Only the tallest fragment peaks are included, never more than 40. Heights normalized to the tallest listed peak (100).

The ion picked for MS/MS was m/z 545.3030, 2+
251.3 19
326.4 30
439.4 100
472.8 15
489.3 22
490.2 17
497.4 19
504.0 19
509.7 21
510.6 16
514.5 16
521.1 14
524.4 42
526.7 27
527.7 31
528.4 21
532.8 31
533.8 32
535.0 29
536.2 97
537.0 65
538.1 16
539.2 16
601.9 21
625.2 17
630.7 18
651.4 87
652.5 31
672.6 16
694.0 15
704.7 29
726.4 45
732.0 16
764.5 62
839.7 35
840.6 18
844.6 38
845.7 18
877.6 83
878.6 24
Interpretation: LVLLGDM[Oxidation]GAGK
ID confidence: highly likely, 90%
Other candidates: -
Chemical formula: C47H84N12O15S
Theoretical neutral mass: 1088.5900 Da
Bond coverage: 3 of 10
Source protein: Rab family GTPase (Rab5-1, D8SWR5)
Species: Selaginella moellendorffii
Order not fixed by the main ion series: L1-V2, G5-K11
Labelled peaks:
- b3, 326.4
- b4, 439.4
- precursor-H2O++, 536.2
- y7, 651.4
- y7 isotope, 652.5
- y8, 764.5
- y9, 877.6
- y9 isotope, 878.6

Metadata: Taxonomy: Selaginella moellendorffii. The sample: run type: fraction series; material: green tissue; extract: native protein extract, size exclusion chromatography; fraction: SEC fraction 12. Enzyme: trypsin. The data come from Orbitrap Fusion Lumos. Fragments were measured at unit resolution, so match them within 0.5 m/z.